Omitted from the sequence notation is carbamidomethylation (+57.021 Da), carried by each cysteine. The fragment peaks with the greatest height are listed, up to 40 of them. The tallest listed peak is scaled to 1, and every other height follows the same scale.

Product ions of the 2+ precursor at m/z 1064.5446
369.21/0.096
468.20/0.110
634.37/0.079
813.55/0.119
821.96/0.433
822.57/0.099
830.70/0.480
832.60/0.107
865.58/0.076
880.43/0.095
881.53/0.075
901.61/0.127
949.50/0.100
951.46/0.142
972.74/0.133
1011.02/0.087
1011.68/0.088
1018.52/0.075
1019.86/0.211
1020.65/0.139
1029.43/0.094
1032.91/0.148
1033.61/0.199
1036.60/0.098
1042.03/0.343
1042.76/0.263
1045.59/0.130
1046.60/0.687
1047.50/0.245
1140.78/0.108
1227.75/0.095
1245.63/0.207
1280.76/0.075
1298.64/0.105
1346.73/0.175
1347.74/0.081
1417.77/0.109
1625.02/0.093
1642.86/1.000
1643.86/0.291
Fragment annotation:
b3-H2O	369.21
b4-H2O	468.20
y5	634.37
y16++	821.96
y7	830.70
b8-H2O	865.58
y8	901.61
y9	972.74
b12	1227.75
y12	1245.63
b13-H2O	1280.76
b13	1298.64
y13	1346.73
y13 iso1	1347.74
y14	1417.77
y16	1642.86
y16 iso1	1643.86
What it could be:
#1 WLSVPQATGTDAAPVMDQLK (prob. 90%)
Molecular formula: C94H150N24O30S | Bonds covered: 8 of 19 | Source protein: Iron ABC transporter (MXAN_6081, Q1CZF7) | Position in protein: 147-166 | Precursor neutral mass: 2127.075 Da | Order taken from the database: W1-V4, P5-Q6, G9-D11, P14-V15, M16-K20

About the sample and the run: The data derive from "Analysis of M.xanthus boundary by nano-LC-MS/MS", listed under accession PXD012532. The biological source of the sample is Myxococcus xanthus DK 1622. Experimental condition: strain: DK1622; material: colony cells from interaction zone; medium: CTT agar (1.5%); pairing: wild type with wild type (non-boundary); genotype: wild type. Digestion protease: trypsin. How were the spectra acquired? On LTQ Orbitrap Velos, using CID. Fragments were measured at unit resolution, so match them within 0.5 m/z.